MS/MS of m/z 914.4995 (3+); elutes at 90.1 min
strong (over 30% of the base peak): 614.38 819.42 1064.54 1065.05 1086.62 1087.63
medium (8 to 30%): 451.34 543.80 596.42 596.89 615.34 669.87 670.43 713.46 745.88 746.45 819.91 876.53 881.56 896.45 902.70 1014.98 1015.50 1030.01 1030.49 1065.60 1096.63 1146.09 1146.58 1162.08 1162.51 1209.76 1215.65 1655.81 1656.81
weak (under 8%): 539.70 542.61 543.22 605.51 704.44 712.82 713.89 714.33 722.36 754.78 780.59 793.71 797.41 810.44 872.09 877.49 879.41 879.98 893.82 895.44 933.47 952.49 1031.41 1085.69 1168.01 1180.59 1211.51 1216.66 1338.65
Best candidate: (tmtpro)-TFNLTAGSLESTEPIYVYK(tmtpro)
Posterior probability: 99%
PTMs: a TMTpro tag on the N-terminus and a TMTpro tag on K19
Molecular formula: C114[13C]14H199N23[15N]4O38
Share of listed intensity explained: 63%
Bond coverage: 12 of 18
What each peak is: 451.34 is y1; 614.38 is y2; 713.46 is y3; 876.53 is y4; 1086.62 is y6; 543.80 is y6²⁺; 1215.65 is y7; 895.44 is y13²⁺; 780.59 is b4; 881.56 is b5; 952.49 is b6; 1096.63 is b8; 1209.76 is b9; 605.51 is b9²⁺; 1338.65 is b10; 669.87 is b10²⁺; 1655.81 is b13; 933.47 is b15²⁺; 1014.98 is b16²⁺; 1065.05 is b17²⁺; 1146.58 is b18²⁺; 704.44 is b11-H2O²⁺; 819.42 is b13-H2O²⁺; 596.42 is b9-H2O²⁺ or y2-H2O; 615.34 is y2 iso1; 877.49 is y4 iso1; 1087.63 is y6 iso1; 1216.66 is y7 iso1; 1656.81 is b13 iso1

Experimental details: Source organism: Homo sapiens. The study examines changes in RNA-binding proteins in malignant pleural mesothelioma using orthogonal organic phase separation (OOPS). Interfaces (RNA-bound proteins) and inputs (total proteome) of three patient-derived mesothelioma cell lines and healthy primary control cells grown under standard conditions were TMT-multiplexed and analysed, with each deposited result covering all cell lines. The sample: material: cultured cells; mixed conditions: mesothelioma patient-derived cell lines 7T, 8T, 13T and healthy primary control cells. The proteins had been digested by trypsin. Tandem mass spectra were obtained on Orbitrap Fusion Lumos by means of CID fragmentation. Fragment masses are of low resolution, good to about 0.5 m/z.